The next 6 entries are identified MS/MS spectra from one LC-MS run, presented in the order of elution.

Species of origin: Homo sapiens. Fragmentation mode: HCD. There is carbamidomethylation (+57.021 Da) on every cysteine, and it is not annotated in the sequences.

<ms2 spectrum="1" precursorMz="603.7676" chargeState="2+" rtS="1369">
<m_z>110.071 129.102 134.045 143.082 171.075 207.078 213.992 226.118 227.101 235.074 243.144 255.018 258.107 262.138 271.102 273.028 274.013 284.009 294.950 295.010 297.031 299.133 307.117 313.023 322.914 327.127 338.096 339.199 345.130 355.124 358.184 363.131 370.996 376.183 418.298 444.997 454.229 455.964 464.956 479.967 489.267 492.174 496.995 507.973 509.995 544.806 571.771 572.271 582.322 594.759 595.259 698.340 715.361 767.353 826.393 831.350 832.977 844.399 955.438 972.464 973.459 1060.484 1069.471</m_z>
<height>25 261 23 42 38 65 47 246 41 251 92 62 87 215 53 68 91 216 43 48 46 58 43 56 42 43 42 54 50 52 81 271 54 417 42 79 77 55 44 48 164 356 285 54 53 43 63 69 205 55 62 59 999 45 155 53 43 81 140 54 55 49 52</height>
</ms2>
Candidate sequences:
  M[+15.9949]SQEPEINKD: 0.99
Monoisotopic mass: 1205.5234 Da
Marked peaks: 715.361 y_6, 376.183 y_3, 492.174 b_4, 363.131 b_3, 235.074 b_2, 262.138 y_2, 582.322 int PEINK, 489.267 y_4, 826.393 y_7-H2O, 955.438 y_8-NH3, 243.144 int NK, 258.107 int QE, 358.184 y_6²⁺, 844.399 y_7, 454.229 int PEIN, 572.271 parent-CH4SO²⁺+i, 207.078 a_2, 571.771 parent-CH4SO²⁺, 595.259 parent-NH3²⁺, 698.340 y_6-NH3, 299.133 b_3-CH4SO, 594.759 parent-H2O²⁺, 973.459 y_8+i, 972.464 y_8, 831.350 b_7, 767.353 b_7-CH4SO, 227.101 int EP, 171.075 b_2-CH4SO, 134.045 y_1

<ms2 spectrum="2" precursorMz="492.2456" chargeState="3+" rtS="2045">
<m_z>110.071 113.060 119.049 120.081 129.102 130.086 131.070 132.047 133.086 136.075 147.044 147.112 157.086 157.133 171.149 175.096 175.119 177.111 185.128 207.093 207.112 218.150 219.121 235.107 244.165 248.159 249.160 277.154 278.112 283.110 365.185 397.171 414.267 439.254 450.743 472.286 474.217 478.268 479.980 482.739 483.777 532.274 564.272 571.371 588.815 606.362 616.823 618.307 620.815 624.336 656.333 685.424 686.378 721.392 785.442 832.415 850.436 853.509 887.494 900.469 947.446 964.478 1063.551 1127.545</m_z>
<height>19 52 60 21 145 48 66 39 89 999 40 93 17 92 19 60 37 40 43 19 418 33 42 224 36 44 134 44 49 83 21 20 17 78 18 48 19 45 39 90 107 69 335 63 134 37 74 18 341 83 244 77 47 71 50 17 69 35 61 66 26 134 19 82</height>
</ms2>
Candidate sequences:
  YAIYNEDKLM[+15.9949]AK: 0.99
Monoisotopic mass: 1473.7174 Da
Marked peaks: 136.075 immonium Y, 207.112 a_2, 620.815 y_10²⁺, 564.272 y_9²⁺, 656.333 y_11²⁺, 235.107 b_2, 129.102 y_1-H2O, 964.478 y_8, 249.160 int IY-CO, 588.815 y_10-CH4SO²⁺, 147.112 y_1, 157.133 int AI-CO, 482.739 y_8²⁺, 624.336 y_11-CH4SO²⁺, 1127.545 y_9, 721.392 y_6, 532.274 y_9-CH4SO²⁺, 850.436 y_7, 278.112 int YN, 130.086 y_1-NH3, 478.268 y_4, 277.154 int IY, 185.128 int AI, 606.362 y_5, 218.150 y_2, 947.446 y_8-NH3, 365.185 y_3, 450.743 y_8-CH4SO²⁺, 832.415 y_7-H2O, 414.267 y_4-CH4SO

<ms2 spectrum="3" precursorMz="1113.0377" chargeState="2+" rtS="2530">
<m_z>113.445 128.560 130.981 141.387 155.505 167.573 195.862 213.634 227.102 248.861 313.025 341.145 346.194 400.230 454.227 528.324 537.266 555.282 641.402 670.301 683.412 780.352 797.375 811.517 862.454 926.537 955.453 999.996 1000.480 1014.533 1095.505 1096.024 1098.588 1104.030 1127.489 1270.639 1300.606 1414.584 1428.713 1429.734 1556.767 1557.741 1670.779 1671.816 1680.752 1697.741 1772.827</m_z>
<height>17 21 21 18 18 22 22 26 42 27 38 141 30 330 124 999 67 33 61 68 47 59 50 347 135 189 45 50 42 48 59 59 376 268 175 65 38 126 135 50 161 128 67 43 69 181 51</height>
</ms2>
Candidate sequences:
  PENLTNGASAGN[+0.9840]GDDGLIPQRK: 0.99
Monoisotopic mass: 2224.0720 Da
Marked peaks: 528.324 y_4, 1098.588 y_10, 811.517 y_7, 1104.030 parent-H2O²⁺, 926.537 y_8, 1697.741 b_18, 1127.489 b_12, 1556.767 y_16, 341.145 b_3, 1428.713 y_14, 1414.584 b_15, 454.227 b_4, 1680.752 b_18-NH3, 1670.779 y_17, 537.266 b_5-H2O, 1270.639 y_12, 641.402 y_5, 780.352 b_8-NH3, 797.375 b_8, 999.996 y_20²⁺, 955.453 b_10, 227.102 b_2, 555.282 b_5

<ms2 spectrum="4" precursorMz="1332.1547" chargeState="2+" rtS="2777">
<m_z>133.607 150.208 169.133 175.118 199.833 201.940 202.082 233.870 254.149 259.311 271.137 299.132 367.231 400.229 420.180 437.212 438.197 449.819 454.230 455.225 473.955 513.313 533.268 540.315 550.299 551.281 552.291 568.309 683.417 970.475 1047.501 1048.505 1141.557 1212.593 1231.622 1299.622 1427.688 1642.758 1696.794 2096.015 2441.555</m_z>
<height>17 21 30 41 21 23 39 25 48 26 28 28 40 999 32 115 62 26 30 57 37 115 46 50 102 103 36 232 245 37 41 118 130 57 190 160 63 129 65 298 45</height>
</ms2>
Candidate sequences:
  SNPVGLPENLTNGASAGNGDDGLIPQR: 0.99
Monoisotopic mass: 2662.2947 Da
Marked peaks: 400.229 y_3, 2096.015 y_21, 683.417 y_6, 568.309 b_6, 1231.622 y_25²⁺, 1299.622 y_13, 1141.557 y_11, 1642.758 y_17, 1048.505 y_21²⁺, 513.313 y_4, 437.212 b_5-H2O, 551.281 b_6-NH3, 550.299 b_6-H2O, 1427.688 y_15, 438.197 b_5-NH3, 455.225 b_5, 1212.593 y_12, 540.315 a_6, 254.149 int PVG, 175.118 y_1, 367.231 int PVGL, 202.082 b_2, 454.230 int LPEN, 271.137 a_3, 299.132 b_3

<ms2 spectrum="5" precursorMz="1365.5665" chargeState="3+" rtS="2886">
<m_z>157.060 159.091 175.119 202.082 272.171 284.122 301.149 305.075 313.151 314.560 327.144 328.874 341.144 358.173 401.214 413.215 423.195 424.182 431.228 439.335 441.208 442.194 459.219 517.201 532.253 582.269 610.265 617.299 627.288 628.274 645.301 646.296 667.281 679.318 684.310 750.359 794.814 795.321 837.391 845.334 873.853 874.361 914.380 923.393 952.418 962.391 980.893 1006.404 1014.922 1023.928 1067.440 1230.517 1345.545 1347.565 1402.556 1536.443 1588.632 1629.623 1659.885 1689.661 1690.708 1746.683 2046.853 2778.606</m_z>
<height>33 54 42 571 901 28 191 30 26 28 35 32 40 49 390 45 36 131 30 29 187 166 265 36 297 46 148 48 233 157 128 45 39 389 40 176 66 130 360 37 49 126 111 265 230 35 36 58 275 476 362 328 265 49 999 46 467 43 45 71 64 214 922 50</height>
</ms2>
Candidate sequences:
  GKWCCHCFPCCRGSGKSKVGPWGDYDDSAFMEPR: 0.90
Monoisotopic mass: 4093.6997 Da
Marked peaks: 1402.556 y_12, 272.171 y_2, 202.082 int GSG, 1588.632 y_13, 401.214 y_3, 679.318 y_5, 1067.440 y_9, 837.391 y_7, 1230.517 y_10, 532.253 y_4, 1345.545 y_11, 952.418 y_8, 750.359 y_6, 794.814 y_13²⁺, 159.091 immonium W, 175.119 y_1

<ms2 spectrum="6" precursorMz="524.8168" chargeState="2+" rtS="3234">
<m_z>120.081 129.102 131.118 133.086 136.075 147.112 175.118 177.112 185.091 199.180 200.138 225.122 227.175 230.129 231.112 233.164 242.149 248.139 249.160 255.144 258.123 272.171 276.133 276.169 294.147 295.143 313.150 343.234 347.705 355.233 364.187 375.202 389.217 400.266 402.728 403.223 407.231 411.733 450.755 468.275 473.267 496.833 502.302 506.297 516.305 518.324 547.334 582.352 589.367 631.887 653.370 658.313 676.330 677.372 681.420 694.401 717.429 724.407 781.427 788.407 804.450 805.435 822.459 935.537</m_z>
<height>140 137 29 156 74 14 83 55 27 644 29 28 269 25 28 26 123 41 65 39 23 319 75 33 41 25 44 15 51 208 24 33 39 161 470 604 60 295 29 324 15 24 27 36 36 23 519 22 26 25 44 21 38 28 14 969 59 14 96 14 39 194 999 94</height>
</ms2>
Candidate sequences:
  LLQFFKPR: 0.99
Monoisotopic mass: 1047.6229 Da
Marked peaks: 822.459 y_6, 694.401 y_5, 199.180 a_2, 403.223 y_6-NH3²⁺, 547.334 y_4, 468.275 y_7²⁺, 272.171 y_2, 411.733 y_6²⁺, 227.175 b_2, 355.233 b_3, 805.435 y_6-NH3, 400.266 y_3, 120.081 immonium F, 242.149 int LQ, 935.537 y_7, 175.118 y_1, 276.133 int QF, 347.705 y_5²⁺, 248.139 int QF-CO, 255.144 y_2-NH3, 389.217 int LQF, 516.305 parent-NH3²⁺, 276.169 int FK, 677.372 y_5-NH3, 502.302 b_4, 295.143 int FF